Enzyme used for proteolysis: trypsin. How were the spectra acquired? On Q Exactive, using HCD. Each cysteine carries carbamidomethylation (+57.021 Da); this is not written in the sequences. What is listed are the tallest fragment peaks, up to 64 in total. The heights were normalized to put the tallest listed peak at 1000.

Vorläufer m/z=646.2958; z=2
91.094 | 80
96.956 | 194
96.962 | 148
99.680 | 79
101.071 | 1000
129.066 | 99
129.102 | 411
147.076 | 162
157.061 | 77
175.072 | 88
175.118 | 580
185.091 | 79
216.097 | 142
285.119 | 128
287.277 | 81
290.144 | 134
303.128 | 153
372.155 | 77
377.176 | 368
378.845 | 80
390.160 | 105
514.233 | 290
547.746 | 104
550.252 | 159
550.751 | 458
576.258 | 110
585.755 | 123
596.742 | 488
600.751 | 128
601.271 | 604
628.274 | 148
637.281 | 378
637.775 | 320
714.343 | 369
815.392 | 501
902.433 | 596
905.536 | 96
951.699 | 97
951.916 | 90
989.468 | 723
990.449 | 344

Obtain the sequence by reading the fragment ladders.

Taking the precursor at m/z 646.2958 with its charge of 2+, we get a neutral mass of 1290.577 Da.

The y ladder begins at 19.018 (water plus a proton) and is read from the C-terminus:
y1 175.118: +156.100 = R
y2 290.144: +115.026 = a gap consistent with D
y3 377.176: +87.032 = S
y4 514.233: +137.057 = H
y5 601.271: +87.038 = S
y6 714.343: +113.072 = L/I
y7 815.392: +101.049 = T
y8 902.433: +87.041 = S
y9 989.468: +87.035 = S
From the last y ion up to MH+: 302.12 = a gap of unknown composition

b series, reading in from the N-terminus, initial value a proton (1.007):
b2 175.072: +174.065 = a gap consistent with S + S
b3 303.128: +128.056 = Q
b4 390.160: +87.032 = S

Putting the steps together: <174.065>QSSTLSHS<115.026>R. This is not a full sequence. L is written for L/I.

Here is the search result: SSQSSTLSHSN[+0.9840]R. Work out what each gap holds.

- SS: calculated 174.064, observed 174.065
- N[+0.9840]: calculated 115.027, observed 115.026
Its calculated mass is 1290.580 Da, and the precursor gives 1290.577.

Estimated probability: 0.99
Marked peaks:
ion	m/z
y1 +R	175.118
y2 +N[+0.9840]	290.144
y3 +S	377.176
y4 +H	514.233
y5 +S	601.271
y6 +L	714.343
y7 +T	815.392
y8 +S	902.433
y9 +S	989.468
b2 +SS	175.072
b3 +Q	303.128
b4 +S	390.160
y10-H2O^2	550.252
y10-NH3^2	550.751
b2-H2O	157.061
b3-H2O	285.119
b4-H2O	372.155
a2	147.076
parent-H2O^2	637.281
parent-NH3^2	637.775
SQ internal	216.097
imm(Q)	101.071